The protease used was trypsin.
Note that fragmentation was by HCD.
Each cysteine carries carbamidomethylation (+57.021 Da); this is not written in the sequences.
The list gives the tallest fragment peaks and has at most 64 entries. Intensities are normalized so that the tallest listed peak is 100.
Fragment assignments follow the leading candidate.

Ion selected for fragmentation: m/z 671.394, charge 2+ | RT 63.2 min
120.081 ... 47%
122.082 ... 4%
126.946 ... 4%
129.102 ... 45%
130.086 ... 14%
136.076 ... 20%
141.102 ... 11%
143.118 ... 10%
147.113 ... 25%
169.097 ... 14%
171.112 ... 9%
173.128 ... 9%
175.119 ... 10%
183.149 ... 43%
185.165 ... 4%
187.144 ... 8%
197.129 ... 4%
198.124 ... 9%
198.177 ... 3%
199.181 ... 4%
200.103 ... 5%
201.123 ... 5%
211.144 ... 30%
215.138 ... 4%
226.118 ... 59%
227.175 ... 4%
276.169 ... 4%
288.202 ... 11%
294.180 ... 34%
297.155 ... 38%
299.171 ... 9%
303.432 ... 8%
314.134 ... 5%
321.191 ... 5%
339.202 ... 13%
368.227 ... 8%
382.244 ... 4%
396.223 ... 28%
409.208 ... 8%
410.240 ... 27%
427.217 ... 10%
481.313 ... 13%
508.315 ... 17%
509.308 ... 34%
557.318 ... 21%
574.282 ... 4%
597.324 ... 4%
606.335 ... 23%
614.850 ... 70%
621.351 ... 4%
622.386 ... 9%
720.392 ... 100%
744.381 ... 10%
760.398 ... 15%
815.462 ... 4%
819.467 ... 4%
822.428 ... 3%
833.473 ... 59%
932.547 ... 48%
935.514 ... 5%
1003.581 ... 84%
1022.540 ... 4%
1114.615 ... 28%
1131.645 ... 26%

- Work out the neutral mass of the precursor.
  Evaluating 2 × (m/z − 1.00728) gives 1340.773 Da.

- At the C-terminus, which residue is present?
  Lysine, i.e. K.

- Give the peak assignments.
  147.113 [y1+ +K], 294.180 [y2+ +F], 508.315 [y4+ +TI], 720.392 [y6+ +PD], 833.473 [y7+ +L], 932.547 [y8+ +V], 1003.581 [y9+ +A], 1131.645 [y10+ +Q], 614.850 [y11++ +P], 211.144 [b2+ +LP], 339.202 [b3+ +Q], 410.240 [b4+ +A], 509.308 [b5+ +V], 622.386 [b6+ +L], 935.514 [b9+ +PDT], 129.102 [y1-H2O+], 130.086 [y1-NH3+], 276.169 [y2-H2O+], 815.462 [y7-H2O+], 1114.615 [y10-NH3+], 557.318 [y10-H2O++], 606.335 [y11-NH3++], 321.191 [b3-H2O+], 183.149 [a2+], 382.244 [a4+], 481.313 [a5+], 143.118 [internal AV-CO], 171.112 [internal AV], 187.144 [internal TI-CO], 197.129 [internal TI-H2O], 198.124 [internal PQ-CO], 200.103 [internal QA], 215.138 [internal TI], 226.118 [internal PQ], 297.155 [internal PQA], 299.171 [internal QAV], 314.134 [internal PDT], 396.223 [internal PQAV], 427.217 [internal LPDT], 120.081 [F immonium]

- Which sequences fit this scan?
  LPQAVLPDTIFK (prob. 99%)

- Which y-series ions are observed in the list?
  y1, y2, y4, y6, y7, y8, y9, y10 and y11.

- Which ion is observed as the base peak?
  At m/z 720.392 the ion is y6+, which denotes the last 6 residues (PDTIFK), charge 1+.